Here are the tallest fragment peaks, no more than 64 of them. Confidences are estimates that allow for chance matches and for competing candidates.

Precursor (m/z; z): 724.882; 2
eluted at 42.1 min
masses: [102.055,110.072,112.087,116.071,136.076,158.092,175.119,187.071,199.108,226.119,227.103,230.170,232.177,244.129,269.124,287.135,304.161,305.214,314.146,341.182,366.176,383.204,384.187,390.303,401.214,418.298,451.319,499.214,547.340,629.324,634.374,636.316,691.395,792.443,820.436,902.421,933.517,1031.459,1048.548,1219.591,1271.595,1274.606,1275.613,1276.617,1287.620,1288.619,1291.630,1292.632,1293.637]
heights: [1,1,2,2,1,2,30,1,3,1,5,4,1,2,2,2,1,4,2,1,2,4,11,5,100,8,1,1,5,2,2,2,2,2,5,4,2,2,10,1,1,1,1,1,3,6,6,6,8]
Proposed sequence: (tmtpro)-IESGELDPER
P(correct): 99%
Chemical formula: C55[13C]7H102N14[15N]2O23
Monoisotopic mass: 1447.7479 Da
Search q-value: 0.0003
From protein: Ras-related protein Rab-4A (RAB4A, P20338)
Position in protein: 178-187
Measured neutral mass: 1447.749 Da
Residues the ladder does not order: none
Ions assigned: 102.055 -> immonium E | 112.087 -> immonium R-NH3 | 158.092 -> y1-NH3 | 175.119 -> y1 | 187.071 -> internal GE | 199.108 -> internal PE-CO | 227.103 -> internal PE | 287.135 -> y2-NH3 | 304.161 -> y2 | 305.214 -> whole tag | 383.204 -> y3-H2O | 384.187 -> y3-NH3 | 390.303 -> a1 | 401.214 -> y3 | 418.298 -> b1 | 499.214 -> y4-NH3 | 547.340 -> b2 | 629.324 -> y5 | 634.374 -> b3 | 691.395 -> b4 | 792.443 -> a5 | 820.436 -> b5 | 902.421 -> y8 | 933.517 -> b6 | 1031.459 -> y9 | 1048.548 -> b7

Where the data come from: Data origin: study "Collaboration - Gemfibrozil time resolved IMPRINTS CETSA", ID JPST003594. The sample analysed here came from Homo sapiens. Conditions of this sample: strain: PC3; fraction: 18. Peptides were produced with trypsin as the protease. Precursors were fragmented using HCD; instrument: Q Exactive.